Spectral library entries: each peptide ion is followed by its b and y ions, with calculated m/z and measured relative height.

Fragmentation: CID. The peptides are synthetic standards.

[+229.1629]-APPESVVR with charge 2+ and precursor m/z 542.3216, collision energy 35
[175.119,140] (y1+)
[230.648,30] (y4++)
[274.187,30] (y2+)
[301.207,460] (b1+)
[343.695,40] (y6++)
[373.256,10] (y3+)
[392.222,110] (y7++)
[398.260,30] (b2+)
[460.288,430] (y4+)
[495.313,20] (b3+)
[589.330,20] (y5+)
[624.355,310] (b4+)
[686.383,80] (y6+)
[711.387,100] (b5+)
[783.436,999] (y7+)
[810.456,210] (b6+)
[909.524,210] (b7+)

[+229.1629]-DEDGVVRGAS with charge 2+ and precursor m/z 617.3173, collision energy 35
[345.197,130] (b1+)
[390.210,20] (y4+)
[474.240,100] (b2+)
[489.278,30] (y5+)
[500.767,410] (b7++)
[529.277,60] (b8++)
[564.796,230] (b9++)
[588.346,80] (y6+)
[589.267,999] (b3+)
[645.368,949] (y7+)
[646.288,350] (b4+)
[745.357,230] (b5+)
[760.395,110] (y8+)
[844.425,160] (b6+)
[889.437,150] (y9+)

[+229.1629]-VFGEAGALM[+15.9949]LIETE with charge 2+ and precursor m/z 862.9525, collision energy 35
[249.108,31] (y2+)
[329.239,62] (b1+)
[378.151,234] (y3+)
[476.307,78] (b2+)
[491.235,78] (y4+)
[533.328,47] (b3+)
[604.319,312] (y5+)
[662.371,156] (b4+)
[733.408,343] (b5+)
[751.354,234] (y6+)
[790.430,265] (b6+)
[935.475,31] (y8+)
[974.551,453] (b8+)
[992.497,125] (y9+)
[1063.534,94] (y10+)
[1121.586,437] (b9+)
[1192.577,31] (y11+)
[1234.670,437] (b10+)
[1249.598,78] (y12+)
[1347.754,999] (b11+)
[1396.667,62] (y13+)
[1476.797,250] (b12+)

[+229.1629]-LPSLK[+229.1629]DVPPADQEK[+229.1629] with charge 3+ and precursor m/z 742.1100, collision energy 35
[343.254,180] (b1+)
[376.276,180] (y1+)
[458.750,70] (y6++)
[499.344,50] (b5++)
[505.318,30] (y2+)
[507.277,500] (y7++)
[527.339,10] (b3+)
[556.811,999] (y8++)
[606.392,729] (b7++)
[614.325,10] (y9++)
[633.377,340] (y3+)
[640.423,20] (b4+)
[654.918,90] (b8++)
[703.445,10] (b9++)
[748.404,50] (y4+)
[792.953,30] (y10++)
[796.477,420] (b11++)
[819.441,50] (y5+)
[849.496,30] (y11++)
[860.506,40] (b12++)
[893.012,10] (y12++)
[916.494,160] (y6+)
[925.027,190] (b13++)
[941.538,799] (y13++)
[997.681,90] (b5+)
[1013.547,519] (y7+)
[1112.708,330] (b6+)
[1211.776,170] (b7+)
[1227.642,20] (y9+)

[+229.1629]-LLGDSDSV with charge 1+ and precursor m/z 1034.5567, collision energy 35
[343.254,90] (b1+)
[456.338,130] (b2+)
[513.360,60] (b3+)
[628.387,659] (b4+)
[692.310,40] (y7+)
[715.419,80] (b5+)
[830.446,999] (b6+)
[917.478,220] (b7+)

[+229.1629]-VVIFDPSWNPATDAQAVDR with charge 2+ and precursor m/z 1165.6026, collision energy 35
[329.239,20] (b1+)
[428.307,90] (b2+)
[541.391,130] (b3+)
[659.347,170] (y6+)
[688.460,60] (b4+)
[774.374,20] (y7+)
[803.486,889] (b5+)
[875.422,20] (y8+)
[946.459,10] (y9+)
[987.571,10] (b7+)
[1043.512,110] (y10+)
[1173.651,10] (b8+)
[1287.693,70] (b9+)
[1343.634,20] (y12+)
[1430.666,20] (y13+)
[1455.783,10] (b11+)
[1527.719,999] (y14+)
[1556.831,10] (b12+)
[1642.746,70] (y15+)
[1671.858,80] (b13+)
[1789.814,80] (y16+)
[1902.898,50] (y17+)

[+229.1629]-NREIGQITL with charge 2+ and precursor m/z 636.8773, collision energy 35
[233.150,141] (y2+)
[344.213,33] (b1+)
[346.234,22] (y3+)
[371.724,76] (b4++)
[400.235,119] (b5++)
[464.264,912] (b6++)
[465.274,717] (y8++)
[500.314,98] (b2+)
[520.806,836] (b7++)
[531.314,11] (y5+)
[571.330,999] (b8++)
[629.357,521] (b3+)
[644.398,11] (y6+)
[742.441,119] (b4+)
[799.462,76] (b5+)
[927.521,369] (b6+)
[929.541,87] (y8+)
[1040.605,271] (b7+)
[1141.653,22] (b8+)

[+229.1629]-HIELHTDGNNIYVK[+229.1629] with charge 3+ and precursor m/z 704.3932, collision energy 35
[361.724,60] (b4++)
[367.229,30] (b1+)
[376.276,420] (y1+)
[430.253,100] (b5++)
[433.271,10] (y5++)
[475.344,350] (y2+)
[480.313,20] (b2+)
[480.777,70] (b6++)
[490.292,40] (y6++)
[518.803,10] (y7++)
[538.290,120] (b7++)
[566.801,80] (b8++)
[576.317,40] (y8++)
[609.356,200] (b3+)
[623.823,230] (b9++)
[626.840,110] (y9++)
[638.407,809] (y3+)
[680.844,779] (b10++)
[722.440,120] (b4+)
[737.386,999] (b11++)
[751.492,290] (y4+)
[816.433,20] (y12++)
[818.918,400] (b12++)
[859.499,140] (b5+)
[865.534,80] (y5+)
[868.452,230] (b13++)
[872.975,70] (y13++)
[960.546,70] (b6+)
[979.577,150] (y6+)
[1036.599,70] (y7+)
[1075.573,30] (b7+)
[1132.595,10] (b8+)
[1151.626,40] (y8+)
[1252.673,150] (y9+)

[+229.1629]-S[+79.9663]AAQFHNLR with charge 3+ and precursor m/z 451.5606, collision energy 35
[175.119,70] (y1+)
[288.203,80] (y2+)
[343.690,360] (y5++)
[397.169,70] (b1+)
[402.246,529] (y3+)
[407.720,110] (y6++)
[443.238,40] (y7++)
[468.206,100] (b2+)
[476.218,90] (b6++)
[478.757,90] (y8++)
[533.239,120] (b7++)
[539.243,999] (b3+)
[589.781,70] (b8++)
[667.301,370] (b4+)
[686.373,400] (y5+)
[814.370,130] (b5+)

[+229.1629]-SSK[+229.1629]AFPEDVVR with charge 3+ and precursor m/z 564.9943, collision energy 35
[175.119,50] (y1+)
[317.202,10] (b1+)
[373.256,280] (y3+)
[381.250,40] (b3++)
[416.768,90] (b4++)
[488.283,60] (y4+)
[490.302,160] (b5++)
[538.829,10] (b6++)
[603.350,150] (b7++)
[645.374,20] (y9++)
[660.864,999] (b8++)
[688.890,40] (y10++)
[710.398,260] (b9++)
[714.378,90] (y6+)
[759.932,190] (b10++)
[761.492,90] (b3+)
[861.446,10] (y7+)
[932.484,10] (y8+)
[979.598,20] (b5+)

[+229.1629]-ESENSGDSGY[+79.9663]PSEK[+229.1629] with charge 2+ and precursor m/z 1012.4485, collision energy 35
[359.213,40] (b1+)
[376.276,110] (y1+)
[446.245,40] (b2+)
[505.318,20] (y2+)
[575.287,80] (b3+)
[592.350,20] (y3+)
[689.403,440] (y4+)
[776.362,60] (b5+)
[833.384,50] (b6+)
[932.433,120] (y5+)
[948.411,999] (b7+)
[989.454,110] (y6+)
[1035.443,70] (b8+)
[1076.486,559] (y7+)
[1092.464,30] (b9+)
[1191.513,30] (y8+)
[1248.535,40] (y9+)
[1335.567,250] (y10+)
[1432.547,20] (b11+)
[1449.610,40] (y11+)
[1648.621,60] (b13+)
[1665.684,30] (y13+)

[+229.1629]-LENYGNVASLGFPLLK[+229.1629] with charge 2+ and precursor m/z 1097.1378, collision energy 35
[343.254,40] (b1+)
[376.276,200] (y1+)
[472.297,130] (b2+)
[489.360,190] (y2+)
[586.340,170] (b3+)
[587.873,10] (y9++)
[602.444,30] (y3+)
[699.497,999] (y4+)
[749.403,190] (b4+)
[806.425,100] (b5+)
[846.565,170] (y5+)
[903.586,639] (y6+)
[920.468,460] (b6+)
[1016.671,210] (y7+)
[1019.536,649] (b7+)
[1103.703,150] (y8+)
[1174.740,410] (y9+)
[1177.605,230] (b9+)
[1273.808,240] (y10+)
[1290.689,200] (b10+)
[1347.711,260] (b11+)
[1387.851,60] (y11+)
[1444.873,180] (y12+)
[1494.779,470] (b12+)
[1591.832,10] (b13+)
[1607.936,70] (y13+)
[1704.916,80] (b14+)
[1721.979,70] (y14+)
[1818.000,100] (b15+)
[1851.021,50] (y15+)

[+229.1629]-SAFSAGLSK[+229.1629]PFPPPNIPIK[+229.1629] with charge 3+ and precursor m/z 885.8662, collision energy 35
[317.202,20] (b1+)
[376.276,130] (y1+)
[388.239,30] (b2+)
[455.800,20] (y6++)
[489.360,20] (y2+)
[504.326,90] (y7++)
[535.308,30] (b3+)
[552.853,370] (y8++)
[586.413,390] (y3+)
[622.340,30] (b4+)
[654.390,579] (b9++)
[693.377,30] (b5+)
[699.497,50] (y4+)
[702.916,50] (b10++)
[750.398,40] (b6+)
[776.450,999] (b11++)
[813.540,30] (y5+)
[824.977,130] (b12++)
[853.542,280] (y11++)
[863.482,739] (b7+)
[873.503,80] (b13++)
[897.058,40] (y12++)
[910.592,120] (y6+)
[922.030,10] (b14++)
[950.514,50] (b8+)
[953.600,20] (y13++)
[979.051,130] (b15++)
[982.111,70] (y14++)
[1007.645,160] (y7+)
[1017.629,40] (y15++)
[1035.593,290] (b16++)
[1061.146,60] (y16++)
[1084.119,30] (b17++)
[1104.698,430] (y8+)
[1134.680,50] (y17++)
[1140.661,90] (b18++)
[1170.198,40] (y18++)
[1251.766,70] (y9+)
[1307.772,70] (b9+)
[1348.819,160] (y10+)
[1551.894,210] (b11+)

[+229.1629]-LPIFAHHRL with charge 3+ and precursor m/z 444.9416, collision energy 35
[213.135,30] (y3++)
[281.664,659] (y4++)
[288.203,120] (y2+)
[317.183,230] (y5++)
[343.254,300] (b1+)
[390.717,290] (y6++)
[425.262,999] (y3+)
[454.781,110] (b6++)
[495.785,130] (y8++)
[523.311,120] (b7++)
[553.391,969] (b3+)
[562.321,709] (y4+)
[601.361,30] (b8++)
[633.358,350] (y5+)
[700.460,430] (b4+)
[771.497,549] (b5+)
[780.426,120] (y6+)
[908.556,40] (b6+)